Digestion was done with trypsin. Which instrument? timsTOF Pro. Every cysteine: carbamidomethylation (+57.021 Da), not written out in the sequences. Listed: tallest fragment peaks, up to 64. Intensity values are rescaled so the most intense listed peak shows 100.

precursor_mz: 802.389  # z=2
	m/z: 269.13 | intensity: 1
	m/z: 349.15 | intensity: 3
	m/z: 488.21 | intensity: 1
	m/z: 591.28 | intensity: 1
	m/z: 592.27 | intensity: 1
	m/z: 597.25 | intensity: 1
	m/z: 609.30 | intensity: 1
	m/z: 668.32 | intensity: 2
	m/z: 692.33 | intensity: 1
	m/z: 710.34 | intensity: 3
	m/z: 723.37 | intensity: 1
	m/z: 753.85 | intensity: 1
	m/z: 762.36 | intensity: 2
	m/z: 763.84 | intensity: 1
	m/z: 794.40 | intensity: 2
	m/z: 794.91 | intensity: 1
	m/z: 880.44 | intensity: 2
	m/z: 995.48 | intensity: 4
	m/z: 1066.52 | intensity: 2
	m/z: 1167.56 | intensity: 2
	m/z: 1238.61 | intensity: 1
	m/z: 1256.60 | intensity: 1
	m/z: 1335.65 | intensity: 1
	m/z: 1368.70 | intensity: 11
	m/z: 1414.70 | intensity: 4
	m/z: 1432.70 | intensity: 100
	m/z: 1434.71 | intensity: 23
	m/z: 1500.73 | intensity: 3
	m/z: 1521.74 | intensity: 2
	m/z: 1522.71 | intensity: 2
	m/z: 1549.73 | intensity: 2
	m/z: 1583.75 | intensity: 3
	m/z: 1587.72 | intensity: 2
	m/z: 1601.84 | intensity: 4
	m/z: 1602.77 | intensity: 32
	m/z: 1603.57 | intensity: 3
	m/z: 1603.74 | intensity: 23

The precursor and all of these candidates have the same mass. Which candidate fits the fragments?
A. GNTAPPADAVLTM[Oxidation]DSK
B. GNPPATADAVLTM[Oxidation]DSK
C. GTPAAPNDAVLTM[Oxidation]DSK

(B)
Tally of matched b and y ions: 7 for A, 12 for B and 5 for C.

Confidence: firm
Fragment ions: {"269.13": "b3", "349.15": "b4-NH3", "592.27": "b7-NH3", "597.25": "y5", "609.30": "b7", "668.32": "y13++", "692.33": "y6-H2O", "710.34": "y6", "880.44": "y8", "995.48": "y9", "1066.52": "y10", "1167.56": "y11", "1238.61": "y12", "1335.65": "y13", "1368.70": "y14-CH4SO", "1414.70": "y14-H2O", "1432.70": "y14"}